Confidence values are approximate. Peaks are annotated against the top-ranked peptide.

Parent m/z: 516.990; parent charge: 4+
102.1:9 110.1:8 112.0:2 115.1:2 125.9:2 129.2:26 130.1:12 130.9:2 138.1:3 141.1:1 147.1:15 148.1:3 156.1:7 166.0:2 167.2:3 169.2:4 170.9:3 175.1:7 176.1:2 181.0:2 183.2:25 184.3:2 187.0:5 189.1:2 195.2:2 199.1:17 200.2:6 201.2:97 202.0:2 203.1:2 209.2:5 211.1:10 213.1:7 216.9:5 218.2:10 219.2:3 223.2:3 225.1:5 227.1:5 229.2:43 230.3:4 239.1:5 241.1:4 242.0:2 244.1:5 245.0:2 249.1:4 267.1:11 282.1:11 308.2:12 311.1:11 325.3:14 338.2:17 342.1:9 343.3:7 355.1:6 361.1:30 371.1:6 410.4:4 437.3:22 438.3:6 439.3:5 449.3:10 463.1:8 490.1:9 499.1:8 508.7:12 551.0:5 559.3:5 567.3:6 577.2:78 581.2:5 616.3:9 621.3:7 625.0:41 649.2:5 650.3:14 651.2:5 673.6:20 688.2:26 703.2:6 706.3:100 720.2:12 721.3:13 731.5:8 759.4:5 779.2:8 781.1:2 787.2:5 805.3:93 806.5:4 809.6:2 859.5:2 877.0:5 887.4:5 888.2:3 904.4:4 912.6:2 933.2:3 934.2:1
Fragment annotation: 147.1 is y(1) +K, 218.2 is y(2) +A, 282.1 is y(5) 2+ +ESE, 650.3 is y(6) +S, 625.0 is y(11) 2+, 673.6 is y(12) 2+ +P, 308.2 is b(3) +VAH, 437.3 is b(4) +E, 325.3 is b(6) 2+ +PD, 720.2 is b(7) +A, 361.1 is b(7) 2+, 129.2 is y(1)-H2O, 201.2 is y(2)-NH3, 110.1 is immonium H, 438.3 is b(4) M+1, 651.2 is y(6) M+1
Proposed sequence: VAHEPDAPPEDKESESEAK
Confidence in the match: very high, 99%
Chemical formula: C86H133N23O36 | Calculated monoisotopic mass: 2063.9284 Da | Bonds covered: 9 of 18 | Neutral mass: 2063.931 Da

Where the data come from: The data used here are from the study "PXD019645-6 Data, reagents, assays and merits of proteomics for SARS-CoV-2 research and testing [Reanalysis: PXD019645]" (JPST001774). The peptides result from digestion with trypsin. Instrument used: Orbitrap Fusion Lumos. Expect fragment mass errors of up to 0.5 m/z.